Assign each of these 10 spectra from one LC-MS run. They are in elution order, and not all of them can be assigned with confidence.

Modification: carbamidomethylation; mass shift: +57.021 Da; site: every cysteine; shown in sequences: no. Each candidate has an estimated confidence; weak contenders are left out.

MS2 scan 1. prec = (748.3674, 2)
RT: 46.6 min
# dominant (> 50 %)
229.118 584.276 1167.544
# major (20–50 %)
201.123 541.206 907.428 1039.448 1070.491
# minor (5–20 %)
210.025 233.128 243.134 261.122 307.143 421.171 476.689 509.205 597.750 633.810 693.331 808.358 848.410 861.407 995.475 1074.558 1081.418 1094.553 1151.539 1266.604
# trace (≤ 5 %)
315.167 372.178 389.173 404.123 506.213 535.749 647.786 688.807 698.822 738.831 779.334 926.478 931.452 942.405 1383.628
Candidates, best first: unidentified

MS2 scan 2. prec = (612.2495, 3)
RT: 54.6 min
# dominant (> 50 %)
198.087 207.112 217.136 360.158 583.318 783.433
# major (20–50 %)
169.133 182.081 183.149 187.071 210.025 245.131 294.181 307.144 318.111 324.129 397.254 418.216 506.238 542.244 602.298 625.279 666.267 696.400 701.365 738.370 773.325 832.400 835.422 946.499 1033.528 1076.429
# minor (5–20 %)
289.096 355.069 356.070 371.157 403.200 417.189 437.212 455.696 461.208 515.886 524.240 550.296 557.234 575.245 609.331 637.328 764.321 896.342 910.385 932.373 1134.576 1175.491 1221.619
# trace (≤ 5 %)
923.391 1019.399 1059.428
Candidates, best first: no peptide assigned

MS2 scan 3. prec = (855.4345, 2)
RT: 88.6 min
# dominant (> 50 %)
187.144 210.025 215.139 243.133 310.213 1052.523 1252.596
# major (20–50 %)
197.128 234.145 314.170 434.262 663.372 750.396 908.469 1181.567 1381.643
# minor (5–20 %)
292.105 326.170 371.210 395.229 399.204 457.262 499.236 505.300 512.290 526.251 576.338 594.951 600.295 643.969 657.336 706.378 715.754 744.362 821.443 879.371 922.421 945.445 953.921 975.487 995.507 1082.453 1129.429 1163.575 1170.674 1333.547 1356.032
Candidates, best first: unidentified

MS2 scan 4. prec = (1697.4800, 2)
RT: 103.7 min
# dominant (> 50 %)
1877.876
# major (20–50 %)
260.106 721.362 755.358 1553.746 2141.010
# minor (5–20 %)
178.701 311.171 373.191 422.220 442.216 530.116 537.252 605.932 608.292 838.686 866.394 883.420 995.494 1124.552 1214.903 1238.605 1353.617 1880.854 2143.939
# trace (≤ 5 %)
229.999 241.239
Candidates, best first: unassigned

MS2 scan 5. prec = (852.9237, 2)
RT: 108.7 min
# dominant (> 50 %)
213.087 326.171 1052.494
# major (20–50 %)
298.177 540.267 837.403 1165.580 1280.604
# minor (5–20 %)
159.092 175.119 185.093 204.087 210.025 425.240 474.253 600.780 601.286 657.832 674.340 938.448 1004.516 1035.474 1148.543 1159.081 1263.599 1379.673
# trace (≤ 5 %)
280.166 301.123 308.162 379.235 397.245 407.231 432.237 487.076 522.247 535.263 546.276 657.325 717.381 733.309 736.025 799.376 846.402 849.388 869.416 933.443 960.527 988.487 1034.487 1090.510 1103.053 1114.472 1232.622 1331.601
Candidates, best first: unidentified

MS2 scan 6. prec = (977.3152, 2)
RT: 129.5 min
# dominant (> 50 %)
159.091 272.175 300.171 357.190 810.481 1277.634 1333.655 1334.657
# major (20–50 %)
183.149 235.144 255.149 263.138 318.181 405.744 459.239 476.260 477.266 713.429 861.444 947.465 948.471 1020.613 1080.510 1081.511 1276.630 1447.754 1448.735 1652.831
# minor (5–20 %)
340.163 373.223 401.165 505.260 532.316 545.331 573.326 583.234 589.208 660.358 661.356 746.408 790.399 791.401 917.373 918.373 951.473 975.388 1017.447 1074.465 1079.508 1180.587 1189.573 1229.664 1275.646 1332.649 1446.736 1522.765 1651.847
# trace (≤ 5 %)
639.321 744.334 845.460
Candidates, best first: no confident match

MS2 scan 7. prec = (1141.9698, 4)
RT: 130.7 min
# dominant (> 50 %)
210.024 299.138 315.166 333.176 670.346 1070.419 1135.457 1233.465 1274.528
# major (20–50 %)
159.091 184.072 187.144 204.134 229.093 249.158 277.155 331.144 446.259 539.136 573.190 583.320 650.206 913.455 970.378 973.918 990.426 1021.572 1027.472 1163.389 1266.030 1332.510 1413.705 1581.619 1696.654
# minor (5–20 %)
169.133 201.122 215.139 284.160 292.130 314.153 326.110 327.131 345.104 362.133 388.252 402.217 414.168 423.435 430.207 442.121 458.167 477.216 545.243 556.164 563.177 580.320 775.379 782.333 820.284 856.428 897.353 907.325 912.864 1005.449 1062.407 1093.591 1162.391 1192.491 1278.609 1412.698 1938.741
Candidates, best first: none found

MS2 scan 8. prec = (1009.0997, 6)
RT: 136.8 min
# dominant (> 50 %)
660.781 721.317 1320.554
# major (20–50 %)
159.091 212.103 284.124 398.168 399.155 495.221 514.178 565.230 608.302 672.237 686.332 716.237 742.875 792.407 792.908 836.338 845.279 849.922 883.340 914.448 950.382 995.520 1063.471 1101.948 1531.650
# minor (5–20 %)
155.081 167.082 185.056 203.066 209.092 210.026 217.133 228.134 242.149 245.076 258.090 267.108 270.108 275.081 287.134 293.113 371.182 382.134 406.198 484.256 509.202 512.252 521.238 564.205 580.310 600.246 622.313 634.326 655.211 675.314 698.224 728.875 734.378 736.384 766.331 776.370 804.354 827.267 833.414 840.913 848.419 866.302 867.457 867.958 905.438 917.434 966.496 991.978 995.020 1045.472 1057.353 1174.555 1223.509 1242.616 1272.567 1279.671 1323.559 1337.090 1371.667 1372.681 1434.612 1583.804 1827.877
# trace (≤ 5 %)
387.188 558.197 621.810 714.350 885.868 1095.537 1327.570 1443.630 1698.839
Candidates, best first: unassigned

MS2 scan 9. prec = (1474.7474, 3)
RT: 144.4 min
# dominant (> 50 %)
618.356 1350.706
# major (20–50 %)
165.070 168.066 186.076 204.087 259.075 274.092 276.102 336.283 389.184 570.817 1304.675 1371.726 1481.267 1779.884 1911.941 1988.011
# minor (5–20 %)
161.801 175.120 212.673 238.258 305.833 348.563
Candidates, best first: no confident match

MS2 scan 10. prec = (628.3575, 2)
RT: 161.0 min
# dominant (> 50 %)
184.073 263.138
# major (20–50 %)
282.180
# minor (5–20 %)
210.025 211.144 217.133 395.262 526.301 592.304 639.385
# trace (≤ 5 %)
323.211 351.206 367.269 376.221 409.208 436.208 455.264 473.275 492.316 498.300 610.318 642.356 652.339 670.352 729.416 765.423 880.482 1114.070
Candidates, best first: unknown

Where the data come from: Species of origin: Salmo salar. Recorded for this sample: material: blood plasma. enzyme=trypsin. Measured on Q Exactive.